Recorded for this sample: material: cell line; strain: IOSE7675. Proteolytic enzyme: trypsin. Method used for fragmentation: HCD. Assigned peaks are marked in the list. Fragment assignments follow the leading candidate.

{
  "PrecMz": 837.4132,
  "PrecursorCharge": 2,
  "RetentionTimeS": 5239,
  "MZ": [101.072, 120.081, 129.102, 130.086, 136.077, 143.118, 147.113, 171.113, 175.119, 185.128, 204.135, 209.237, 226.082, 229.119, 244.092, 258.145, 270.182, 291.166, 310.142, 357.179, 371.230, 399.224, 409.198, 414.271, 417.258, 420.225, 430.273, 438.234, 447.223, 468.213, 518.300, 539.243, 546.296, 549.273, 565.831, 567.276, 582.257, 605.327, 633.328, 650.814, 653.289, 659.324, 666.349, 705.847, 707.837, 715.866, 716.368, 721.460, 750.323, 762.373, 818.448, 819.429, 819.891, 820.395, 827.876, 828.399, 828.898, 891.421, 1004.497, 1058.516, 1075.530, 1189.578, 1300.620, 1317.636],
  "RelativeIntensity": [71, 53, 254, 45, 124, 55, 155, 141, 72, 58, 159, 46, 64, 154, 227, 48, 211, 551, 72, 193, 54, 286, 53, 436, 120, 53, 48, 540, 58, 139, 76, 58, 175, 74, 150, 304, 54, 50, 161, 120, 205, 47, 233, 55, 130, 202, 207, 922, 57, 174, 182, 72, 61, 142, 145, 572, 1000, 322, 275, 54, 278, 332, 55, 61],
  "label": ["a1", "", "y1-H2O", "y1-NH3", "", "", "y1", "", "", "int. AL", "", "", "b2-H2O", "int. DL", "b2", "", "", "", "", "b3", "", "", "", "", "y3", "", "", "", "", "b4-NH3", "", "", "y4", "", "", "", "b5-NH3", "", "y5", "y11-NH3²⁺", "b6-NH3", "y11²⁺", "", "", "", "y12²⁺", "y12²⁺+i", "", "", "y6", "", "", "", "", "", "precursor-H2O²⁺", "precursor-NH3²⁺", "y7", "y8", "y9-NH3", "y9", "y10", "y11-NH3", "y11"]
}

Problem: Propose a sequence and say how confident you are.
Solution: QDLQNALEESERNK 0.99

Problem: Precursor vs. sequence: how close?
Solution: The m/z should be 837.4081 in theory, so the error is +6.1 ppm.